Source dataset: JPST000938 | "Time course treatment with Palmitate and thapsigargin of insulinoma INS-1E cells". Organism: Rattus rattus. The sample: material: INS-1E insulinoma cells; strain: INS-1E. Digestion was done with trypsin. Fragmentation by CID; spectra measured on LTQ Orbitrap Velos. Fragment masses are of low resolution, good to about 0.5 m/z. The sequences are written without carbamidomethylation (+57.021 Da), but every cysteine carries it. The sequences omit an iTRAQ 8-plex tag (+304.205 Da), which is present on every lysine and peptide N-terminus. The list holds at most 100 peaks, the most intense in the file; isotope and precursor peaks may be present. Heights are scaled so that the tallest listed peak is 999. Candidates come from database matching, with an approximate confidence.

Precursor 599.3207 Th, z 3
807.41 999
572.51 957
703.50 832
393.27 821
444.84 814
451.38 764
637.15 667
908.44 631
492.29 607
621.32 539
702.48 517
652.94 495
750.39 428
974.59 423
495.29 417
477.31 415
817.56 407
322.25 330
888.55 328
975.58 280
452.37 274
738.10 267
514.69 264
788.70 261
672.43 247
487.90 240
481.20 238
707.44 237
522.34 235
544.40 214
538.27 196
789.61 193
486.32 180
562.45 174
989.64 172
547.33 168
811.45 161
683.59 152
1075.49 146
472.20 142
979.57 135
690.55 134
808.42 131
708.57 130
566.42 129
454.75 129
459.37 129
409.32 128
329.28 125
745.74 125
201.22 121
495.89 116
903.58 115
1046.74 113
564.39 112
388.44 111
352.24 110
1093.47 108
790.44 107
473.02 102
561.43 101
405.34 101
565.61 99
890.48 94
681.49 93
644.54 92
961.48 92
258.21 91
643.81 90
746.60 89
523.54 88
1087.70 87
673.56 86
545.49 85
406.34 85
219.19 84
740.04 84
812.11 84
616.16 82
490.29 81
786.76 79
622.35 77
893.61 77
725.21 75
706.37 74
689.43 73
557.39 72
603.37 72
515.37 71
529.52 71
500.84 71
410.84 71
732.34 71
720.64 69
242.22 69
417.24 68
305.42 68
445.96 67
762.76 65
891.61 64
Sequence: TALINATGEEVAM[+15.9949]R
Confidence: firm
PTMs: oxidation on M13 | Chemical formula: C68[13C]7H130N21[15N]O26S | Monoisotopic mass: 1794.9453 Da | Precursor mass error: -2.8 ppm | Explained intensity: 45% | Cleavages seen: 11 of 13 | Neutral mass: 1794.940 Da | Order not shown by the fragments: T1-A2
Marked peaks: 807.41 = y7, 703.50 = b4, 393.27 = y3, 908.44 = y8, 492.29 = y4, 621.32 = y5, 702.48 = b11(2+), 652.94 = b10(2+), 750.39 = y6, 495.29 = b7(2+), 477.31 = b2, 817.56 = b5, 322.25 = y2, 888.55 = b6, 738.10 = b12(2+), 562.45 = a3, 989.64 = b7, 547.33 = y10(2+), 811.45 = b13(2+), 979.57 = y9, 808.42 = y7 iso1, 454.75 = y8(2+), 1046.74 = b8, 1093.47 = y10, 490.29 = y9(2+), 622.35 = y5 iso1, 603.37 = y5-H2O, 732.34 = y6-H2O